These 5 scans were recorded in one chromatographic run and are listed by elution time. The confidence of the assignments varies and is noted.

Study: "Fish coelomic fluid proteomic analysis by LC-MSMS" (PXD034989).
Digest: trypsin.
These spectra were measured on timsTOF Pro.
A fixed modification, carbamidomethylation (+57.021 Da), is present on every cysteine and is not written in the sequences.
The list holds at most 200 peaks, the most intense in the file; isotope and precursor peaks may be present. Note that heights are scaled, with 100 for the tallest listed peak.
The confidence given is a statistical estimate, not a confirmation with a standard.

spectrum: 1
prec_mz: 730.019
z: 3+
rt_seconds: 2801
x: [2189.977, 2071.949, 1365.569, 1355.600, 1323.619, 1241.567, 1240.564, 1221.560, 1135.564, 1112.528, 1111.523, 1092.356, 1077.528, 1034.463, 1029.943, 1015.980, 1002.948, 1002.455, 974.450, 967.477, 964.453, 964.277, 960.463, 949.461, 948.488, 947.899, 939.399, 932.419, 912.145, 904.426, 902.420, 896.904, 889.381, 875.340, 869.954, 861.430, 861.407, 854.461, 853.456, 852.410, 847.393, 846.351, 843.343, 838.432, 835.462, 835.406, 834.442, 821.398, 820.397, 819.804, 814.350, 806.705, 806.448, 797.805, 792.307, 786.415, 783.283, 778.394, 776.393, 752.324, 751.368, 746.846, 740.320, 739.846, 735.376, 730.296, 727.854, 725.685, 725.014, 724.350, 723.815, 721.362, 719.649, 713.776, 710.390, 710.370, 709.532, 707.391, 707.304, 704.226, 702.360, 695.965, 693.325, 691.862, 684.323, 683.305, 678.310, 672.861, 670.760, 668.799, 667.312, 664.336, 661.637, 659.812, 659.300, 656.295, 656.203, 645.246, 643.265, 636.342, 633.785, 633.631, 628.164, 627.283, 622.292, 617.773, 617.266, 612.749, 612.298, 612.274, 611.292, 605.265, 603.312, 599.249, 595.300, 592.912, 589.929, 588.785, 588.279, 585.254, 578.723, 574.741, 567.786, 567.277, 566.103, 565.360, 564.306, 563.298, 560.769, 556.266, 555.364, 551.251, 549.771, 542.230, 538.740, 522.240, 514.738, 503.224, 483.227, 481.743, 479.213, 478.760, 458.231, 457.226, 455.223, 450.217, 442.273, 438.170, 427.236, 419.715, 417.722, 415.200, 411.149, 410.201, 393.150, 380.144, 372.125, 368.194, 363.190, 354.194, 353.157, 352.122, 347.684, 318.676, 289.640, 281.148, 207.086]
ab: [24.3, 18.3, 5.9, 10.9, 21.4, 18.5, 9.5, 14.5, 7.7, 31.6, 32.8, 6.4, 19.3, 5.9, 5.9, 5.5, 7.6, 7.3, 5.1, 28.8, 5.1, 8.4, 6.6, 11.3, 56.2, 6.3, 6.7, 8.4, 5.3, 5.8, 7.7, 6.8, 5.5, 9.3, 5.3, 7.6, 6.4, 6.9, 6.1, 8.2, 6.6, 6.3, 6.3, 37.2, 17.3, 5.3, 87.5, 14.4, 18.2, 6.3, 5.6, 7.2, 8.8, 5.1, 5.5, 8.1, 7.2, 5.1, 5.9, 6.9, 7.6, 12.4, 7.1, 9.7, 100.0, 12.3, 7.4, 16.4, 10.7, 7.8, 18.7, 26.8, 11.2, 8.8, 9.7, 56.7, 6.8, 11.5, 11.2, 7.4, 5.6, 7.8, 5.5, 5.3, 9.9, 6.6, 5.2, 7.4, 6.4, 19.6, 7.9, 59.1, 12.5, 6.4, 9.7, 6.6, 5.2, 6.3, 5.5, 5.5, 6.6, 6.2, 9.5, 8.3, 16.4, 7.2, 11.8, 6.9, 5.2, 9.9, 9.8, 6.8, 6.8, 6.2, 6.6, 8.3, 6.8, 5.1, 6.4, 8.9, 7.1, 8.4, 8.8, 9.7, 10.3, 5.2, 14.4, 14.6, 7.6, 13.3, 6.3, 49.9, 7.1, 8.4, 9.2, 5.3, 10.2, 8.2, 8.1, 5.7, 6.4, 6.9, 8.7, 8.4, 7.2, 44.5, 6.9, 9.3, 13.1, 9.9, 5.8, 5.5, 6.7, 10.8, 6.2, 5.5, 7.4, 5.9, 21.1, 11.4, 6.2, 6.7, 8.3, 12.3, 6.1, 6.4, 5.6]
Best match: LGEHNIAVNEGSEQFISSEK
Match confidence: 99%
PTMs: none | Monoisotopic mass: 2187.0444 Da | Residues the ladder does not order: L1-N5, S18-K20
Ion assignments: 363.190: y3+ | 368.194: b7++ | 417.722: b8++ | 419.715: y7++ | 438.170: internal-GEHN | 450.217: y4+ | 551.251: b5+ | 556.266: y10++ | 563.298: y5+ | 567.786: b11++ | 611.292: b12++ | 612.274: y11-NH3++ | 636.342: a6+ | 664.336: b6+ | 667.312: b13-NH3++ | 668.799: y12-H2O++ | 710.370: y6+ | 724.350: precursor-NH3+++ | 735.376: b7+ | 739.846: b14++ | 806.448: a8+ | 834.442: b8+ | 838.432: y7+ | 861.407: b16-NH3++ | 904.426: b17-H2O++ | 948.488: b9+ | 949.461: y8-H2O+ | 967.477: y8+ | 1077.528: b10+ | 1111.523: y10+ | 1112.528: y10+ 13C | 1240.564: y11+

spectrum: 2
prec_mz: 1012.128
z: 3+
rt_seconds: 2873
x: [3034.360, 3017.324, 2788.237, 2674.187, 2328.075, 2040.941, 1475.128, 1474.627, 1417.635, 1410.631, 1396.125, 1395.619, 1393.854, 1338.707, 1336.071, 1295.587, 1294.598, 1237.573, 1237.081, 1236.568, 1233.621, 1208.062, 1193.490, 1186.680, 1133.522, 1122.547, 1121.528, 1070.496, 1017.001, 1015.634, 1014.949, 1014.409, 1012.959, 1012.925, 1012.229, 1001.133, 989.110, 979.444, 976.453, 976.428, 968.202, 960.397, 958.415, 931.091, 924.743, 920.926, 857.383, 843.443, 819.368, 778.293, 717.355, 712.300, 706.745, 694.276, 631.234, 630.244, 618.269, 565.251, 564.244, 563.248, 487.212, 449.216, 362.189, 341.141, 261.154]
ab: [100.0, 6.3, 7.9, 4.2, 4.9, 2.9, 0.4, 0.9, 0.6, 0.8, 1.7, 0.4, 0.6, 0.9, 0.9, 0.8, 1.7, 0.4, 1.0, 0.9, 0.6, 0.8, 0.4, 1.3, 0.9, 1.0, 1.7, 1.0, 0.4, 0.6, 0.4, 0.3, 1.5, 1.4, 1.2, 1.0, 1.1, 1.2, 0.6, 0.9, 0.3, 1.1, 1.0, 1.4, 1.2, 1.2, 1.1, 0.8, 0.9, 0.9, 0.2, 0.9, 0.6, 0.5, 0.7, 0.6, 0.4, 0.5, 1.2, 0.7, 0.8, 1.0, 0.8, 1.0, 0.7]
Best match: VFNSDGSSTVTVQSVGDTHHFDVNQDNK
Match confidence: 60%
Ion assignments: 261.154: y2+ | 487.212: y4-NH3+ | 563.248: b5+ | 717.355: y6+ | 976.428: b10-H2O+ | 979.444: y8+ | 1070.496: y19++ | 1208.062: y22++ | 1236.568: y23++ | 2040.941: y18+ | 2328.075: y21+ | 2674.187: y25+ | 2788.237: y26+ | 3034.360: precursor+

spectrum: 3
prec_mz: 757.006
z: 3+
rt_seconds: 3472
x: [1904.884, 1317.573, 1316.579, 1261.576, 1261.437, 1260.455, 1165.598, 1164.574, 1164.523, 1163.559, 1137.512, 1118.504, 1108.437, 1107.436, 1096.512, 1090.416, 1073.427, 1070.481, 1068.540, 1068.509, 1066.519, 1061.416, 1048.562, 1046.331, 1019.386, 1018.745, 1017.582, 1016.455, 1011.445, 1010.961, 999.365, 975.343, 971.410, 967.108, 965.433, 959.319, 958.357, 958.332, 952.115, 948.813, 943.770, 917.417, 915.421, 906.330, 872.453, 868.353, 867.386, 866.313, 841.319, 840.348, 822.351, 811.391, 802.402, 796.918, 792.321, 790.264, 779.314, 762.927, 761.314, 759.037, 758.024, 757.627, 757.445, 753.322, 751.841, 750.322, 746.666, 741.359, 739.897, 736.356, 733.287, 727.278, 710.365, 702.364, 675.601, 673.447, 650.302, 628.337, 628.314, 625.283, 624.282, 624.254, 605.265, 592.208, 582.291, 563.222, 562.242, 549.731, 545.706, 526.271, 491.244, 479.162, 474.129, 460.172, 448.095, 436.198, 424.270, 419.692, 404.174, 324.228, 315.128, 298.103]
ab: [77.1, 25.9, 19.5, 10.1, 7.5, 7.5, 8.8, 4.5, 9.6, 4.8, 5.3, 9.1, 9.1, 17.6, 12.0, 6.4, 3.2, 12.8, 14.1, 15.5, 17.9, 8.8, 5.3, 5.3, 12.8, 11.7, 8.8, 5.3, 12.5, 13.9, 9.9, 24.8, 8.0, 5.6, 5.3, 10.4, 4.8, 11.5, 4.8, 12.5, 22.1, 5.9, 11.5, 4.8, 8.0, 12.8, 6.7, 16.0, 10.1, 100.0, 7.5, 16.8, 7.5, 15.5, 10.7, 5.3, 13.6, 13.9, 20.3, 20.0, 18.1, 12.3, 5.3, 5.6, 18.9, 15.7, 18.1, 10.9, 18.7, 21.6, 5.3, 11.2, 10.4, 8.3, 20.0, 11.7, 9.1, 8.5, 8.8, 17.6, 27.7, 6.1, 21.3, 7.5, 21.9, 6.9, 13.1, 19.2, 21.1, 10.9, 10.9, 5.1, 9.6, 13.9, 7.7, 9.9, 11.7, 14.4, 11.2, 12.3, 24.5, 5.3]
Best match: GQESQDCTSLPLISESTTCR
Match confidence: 90%
PTMs: only the fixed ones | Monoisotopic mass: 2267.9998 Da | Residues the ladder does not order: G1-E3, S4-T8, S9-L10, S16-T17, T18-R20
Ion assignments: 298.103: b3-NH3+ | 315.128: b3+ | 324.228: internal-LPL | 436.198: y3+ | 582.291: y10++ | 624.282: y5+ | 625.283: y5+ 13C | 753.322: y6+ | 822.351: y7-H2O+ | 840.348: y7+ | 906.330: b8+ | 975.343: b9-H2O+ | 1066.519: y9+ | 1163.559: y10+ | 1316.579: b12+ | 1317.573: b12+ 13C

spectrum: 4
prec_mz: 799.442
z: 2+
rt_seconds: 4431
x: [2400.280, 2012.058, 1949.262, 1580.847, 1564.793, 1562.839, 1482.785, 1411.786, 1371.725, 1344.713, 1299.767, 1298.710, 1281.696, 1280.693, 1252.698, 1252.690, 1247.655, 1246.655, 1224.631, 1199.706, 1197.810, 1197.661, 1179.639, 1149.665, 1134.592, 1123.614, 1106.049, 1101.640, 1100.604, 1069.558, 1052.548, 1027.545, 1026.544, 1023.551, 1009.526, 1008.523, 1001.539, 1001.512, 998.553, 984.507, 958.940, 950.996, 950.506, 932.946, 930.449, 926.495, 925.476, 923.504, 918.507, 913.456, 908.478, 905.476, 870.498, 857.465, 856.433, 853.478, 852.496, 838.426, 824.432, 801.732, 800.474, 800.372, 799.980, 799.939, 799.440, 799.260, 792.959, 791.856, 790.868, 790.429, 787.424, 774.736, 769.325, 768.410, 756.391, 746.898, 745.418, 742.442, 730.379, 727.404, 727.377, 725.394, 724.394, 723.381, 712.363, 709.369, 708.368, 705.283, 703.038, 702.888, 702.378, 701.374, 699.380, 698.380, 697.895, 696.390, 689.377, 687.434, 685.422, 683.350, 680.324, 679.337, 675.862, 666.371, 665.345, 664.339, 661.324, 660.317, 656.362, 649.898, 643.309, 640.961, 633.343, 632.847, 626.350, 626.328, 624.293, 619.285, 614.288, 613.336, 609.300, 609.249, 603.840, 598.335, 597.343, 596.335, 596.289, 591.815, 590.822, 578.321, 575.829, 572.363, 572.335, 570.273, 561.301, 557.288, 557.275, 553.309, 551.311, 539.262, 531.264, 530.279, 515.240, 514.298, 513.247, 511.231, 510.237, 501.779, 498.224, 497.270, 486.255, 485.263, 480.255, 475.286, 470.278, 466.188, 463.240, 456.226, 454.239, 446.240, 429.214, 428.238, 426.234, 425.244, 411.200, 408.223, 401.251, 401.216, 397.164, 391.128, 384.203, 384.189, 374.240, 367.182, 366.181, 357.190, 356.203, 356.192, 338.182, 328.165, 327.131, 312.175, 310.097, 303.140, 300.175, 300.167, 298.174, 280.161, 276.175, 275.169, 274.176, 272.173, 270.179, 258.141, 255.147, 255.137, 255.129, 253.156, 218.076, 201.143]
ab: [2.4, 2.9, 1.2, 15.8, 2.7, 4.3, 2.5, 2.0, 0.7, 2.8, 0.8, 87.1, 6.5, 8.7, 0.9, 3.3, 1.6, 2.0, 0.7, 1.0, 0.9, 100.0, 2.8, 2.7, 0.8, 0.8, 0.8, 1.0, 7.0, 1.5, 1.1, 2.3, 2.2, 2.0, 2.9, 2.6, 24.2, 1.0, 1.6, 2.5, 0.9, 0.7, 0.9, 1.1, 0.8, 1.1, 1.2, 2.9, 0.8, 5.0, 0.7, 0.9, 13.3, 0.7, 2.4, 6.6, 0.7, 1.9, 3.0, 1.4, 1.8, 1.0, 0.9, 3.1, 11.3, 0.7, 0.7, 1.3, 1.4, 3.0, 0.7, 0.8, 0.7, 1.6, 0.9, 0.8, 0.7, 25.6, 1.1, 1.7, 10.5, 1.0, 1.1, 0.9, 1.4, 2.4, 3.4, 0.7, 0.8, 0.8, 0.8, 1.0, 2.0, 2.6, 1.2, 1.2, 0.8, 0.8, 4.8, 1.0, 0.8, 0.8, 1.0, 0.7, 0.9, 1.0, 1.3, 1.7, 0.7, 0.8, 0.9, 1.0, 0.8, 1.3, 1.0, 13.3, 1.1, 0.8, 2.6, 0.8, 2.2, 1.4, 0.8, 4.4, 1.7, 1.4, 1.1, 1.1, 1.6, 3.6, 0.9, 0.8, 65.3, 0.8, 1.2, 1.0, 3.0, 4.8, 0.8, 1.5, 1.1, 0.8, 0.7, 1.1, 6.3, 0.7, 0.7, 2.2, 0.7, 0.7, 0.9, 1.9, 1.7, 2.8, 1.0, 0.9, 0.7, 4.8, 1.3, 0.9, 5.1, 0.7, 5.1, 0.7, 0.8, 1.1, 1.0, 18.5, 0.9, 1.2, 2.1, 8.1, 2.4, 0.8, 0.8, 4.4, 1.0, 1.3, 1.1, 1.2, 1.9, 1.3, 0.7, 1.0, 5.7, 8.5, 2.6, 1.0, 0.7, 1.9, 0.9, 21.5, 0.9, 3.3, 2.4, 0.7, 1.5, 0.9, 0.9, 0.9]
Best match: WITPVMQGIPTVQK
Match confidence: 99%
PTMs: none | Monoisotopic mass: 1596.8698 Da | Residues the ladder does not order: Q13-K14
Ion assignments: 258.141: y2-NH3+ | 272.173: a2+ | 275.169: y2+ | 276.175: y2+ 13C | 298.174: internal-TPV | 300.167: b2+ | 328.165: internal-PVM | 374.240: y3+ | 401.216: b3+ | 426.234: internal-PTVQ | 429.214: internal-TPVM | 456.226: internal-PVMQ | 475.286: y4+ | 480.255: b4-H2O+ | 513.247: internal-PVMQG | 572.335: y5+ | 590.822: y11-NH3++ | 597.343: b5+ | 626.328: internal-PVMQGI | 685.422: y6+ | 697.895: y13-NH3++ | 742.442: y7+ | 790.429: precursor-H2O++ | 799.440: precursor++ | 799.939: precursor++ 13C | 838.426: b7-H2O+ | 852.496: y8-H2O+ | 853.478: y8-NH3+ | 856.433: b7+ | 870.498: y8+ | 913.456: b8+ | 984.507: y9-NH3+ | 1001.539: y9+ | 1008.523: b9-H2O+ | 1009.526: b9-NH3+ | 1026.544: b9+ | 1027.545: b9+ 13C | 1100.604: y10+ | 1179.639: y11-H2O+ | 1197.661: y11+ | 1224.631: b11+ | 1280.693: y12-H2O+ | 1281.696: y12-H2O+ 13C | 1298.710: y12+ | 1411.786: y13+

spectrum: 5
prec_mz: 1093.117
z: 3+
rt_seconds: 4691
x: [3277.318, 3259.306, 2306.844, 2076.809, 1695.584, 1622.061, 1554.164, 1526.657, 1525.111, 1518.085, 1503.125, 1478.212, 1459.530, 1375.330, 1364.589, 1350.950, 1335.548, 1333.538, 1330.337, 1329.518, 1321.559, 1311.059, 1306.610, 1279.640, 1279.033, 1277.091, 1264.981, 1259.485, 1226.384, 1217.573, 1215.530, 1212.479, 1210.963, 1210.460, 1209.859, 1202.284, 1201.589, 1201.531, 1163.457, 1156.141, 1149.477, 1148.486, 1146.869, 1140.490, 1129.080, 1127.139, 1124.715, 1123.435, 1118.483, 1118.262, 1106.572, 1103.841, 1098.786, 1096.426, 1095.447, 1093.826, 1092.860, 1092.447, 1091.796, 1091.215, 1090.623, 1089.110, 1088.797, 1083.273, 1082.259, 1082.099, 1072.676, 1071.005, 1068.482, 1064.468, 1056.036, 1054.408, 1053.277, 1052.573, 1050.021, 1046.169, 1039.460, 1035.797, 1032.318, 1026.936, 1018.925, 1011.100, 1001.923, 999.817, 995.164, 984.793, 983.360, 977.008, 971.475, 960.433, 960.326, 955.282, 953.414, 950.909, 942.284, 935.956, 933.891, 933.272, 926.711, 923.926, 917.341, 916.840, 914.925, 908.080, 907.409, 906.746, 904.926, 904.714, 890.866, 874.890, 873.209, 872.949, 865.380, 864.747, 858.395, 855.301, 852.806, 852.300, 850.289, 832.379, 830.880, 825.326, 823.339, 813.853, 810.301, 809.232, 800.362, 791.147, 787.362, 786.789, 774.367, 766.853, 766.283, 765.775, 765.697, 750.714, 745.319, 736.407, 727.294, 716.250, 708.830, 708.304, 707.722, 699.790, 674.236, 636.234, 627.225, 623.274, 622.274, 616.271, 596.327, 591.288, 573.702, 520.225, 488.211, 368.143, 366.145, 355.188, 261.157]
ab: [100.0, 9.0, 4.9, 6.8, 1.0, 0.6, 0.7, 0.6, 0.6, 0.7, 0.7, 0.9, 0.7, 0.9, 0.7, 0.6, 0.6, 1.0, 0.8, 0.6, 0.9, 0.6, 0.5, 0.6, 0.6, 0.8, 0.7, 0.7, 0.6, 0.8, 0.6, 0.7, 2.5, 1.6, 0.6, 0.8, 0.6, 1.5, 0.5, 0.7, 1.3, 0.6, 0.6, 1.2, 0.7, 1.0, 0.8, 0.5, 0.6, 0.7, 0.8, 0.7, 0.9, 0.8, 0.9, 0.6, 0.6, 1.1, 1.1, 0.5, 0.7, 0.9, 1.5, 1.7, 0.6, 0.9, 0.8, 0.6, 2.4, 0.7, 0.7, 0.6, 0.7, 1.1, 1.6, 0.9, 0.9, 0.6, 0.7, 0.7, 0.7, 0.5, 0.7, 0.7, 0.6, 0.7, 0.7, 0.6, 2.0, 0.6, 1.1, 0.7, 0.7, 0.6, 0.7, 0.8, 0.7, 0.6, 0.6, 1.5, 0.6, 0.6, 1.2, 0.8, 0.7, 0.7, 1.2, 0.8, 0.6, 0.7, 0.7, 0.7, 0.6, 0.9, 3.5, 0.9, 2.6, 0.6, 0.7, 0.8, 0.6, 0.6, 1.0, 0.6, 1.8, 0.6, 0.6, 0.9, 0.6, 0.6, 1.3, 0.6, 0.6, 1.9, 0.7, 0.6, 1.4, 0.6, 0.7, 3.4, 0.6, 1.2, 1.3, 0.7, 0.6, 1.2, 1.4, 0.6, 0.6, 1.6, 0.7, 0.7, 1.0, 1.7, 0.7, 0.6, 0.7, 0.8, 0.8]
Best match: DKGEWELLDDPFQSSVCQCCDSTCQGR
Match confidence: 90%
PTMs: only the fixed ones | Monoisotopic mass: 3276.3216 Da | Residues the ladder does not order: D1-W5, P11-F12, Q18-C19, S22-T23, C24-R27
Ion assignments: 488.211: internal-DPFQ | 520.225: y4+ | 616.271: b5+ | 627.225: y10-H2O++ | 636.234: y10++ | 707.722: y11-NH3++ | 708.304: y6+ | 716.250: y11++ | 727.294: b6-H2O+ | 745.319: b6+ | 765.775: y12++ | 766.283: y12++ 13C | 787.362: b13++ | 823.339: y7+ | 830.880: b14++ | 852.806: y14++ | 858.395: b7+ | 865.380: b15-H2O++ | 914.925: b16-H2O++ | 916.840: y15++ | 917.341: y15++ 13C | 923.926: b16++ | 971.475: b8+ | 983.360: y8+ | 1068.482: b9-H2O+ | 1096.426: y18++ | 1201.531: b10+ | 1210.460: y20++ | 1210.963: y20++ 13C | 2076.809: y17+ | 2306.844: y19+ | 3277.318: precursor+